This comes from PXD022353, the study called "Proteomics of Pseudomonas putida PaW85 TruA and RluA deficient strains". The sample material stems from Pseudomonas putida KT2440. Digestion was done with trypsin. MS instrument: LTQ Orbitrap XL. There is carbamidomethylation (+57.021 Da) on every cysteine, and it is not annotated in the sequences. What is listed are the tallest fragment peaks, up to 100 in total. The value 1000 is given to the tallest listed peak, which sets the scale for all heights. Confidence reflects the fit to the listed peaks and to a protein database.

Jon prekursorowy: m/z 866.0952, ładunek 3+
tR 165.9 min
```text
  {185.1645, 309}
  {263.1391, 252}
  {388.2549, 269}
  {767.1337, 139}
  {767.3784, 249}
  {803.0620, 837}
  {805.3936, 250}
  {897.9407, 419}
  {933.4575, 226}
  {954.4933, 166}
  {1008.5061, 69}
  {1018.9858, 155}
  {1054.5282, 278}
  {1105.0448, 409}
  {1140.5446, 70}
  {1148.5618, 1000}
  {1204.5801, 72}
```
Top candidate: TAQSTAEIHTMIEHLQSQSDAAVK
Probability correct: 90%
PTMs: none
Molecular formula: C108H178N32O40S
Monoisotopic mass: 2595.2599 Da
Precursor mass error: +1.5 ppm
Share of listed intensity explained: 60%
Bond coverage: 9 of 23
Source protein: Methyl-accepting chemotaxis protein McpP (mcpP, Q88IY8)
Position in protein: 423-446
Fragment ions: 388.2549 -> y4+ | 805.3936 -> y8+ | 897.9407 -> y16++ | 933.4575 -> y9+ | 954.4933 -> y17++ | 1054.5282 -> y19++ | 1105.0448 -> y20++ | 1140.5446 -> b21++ | 1148.5618 -> y21++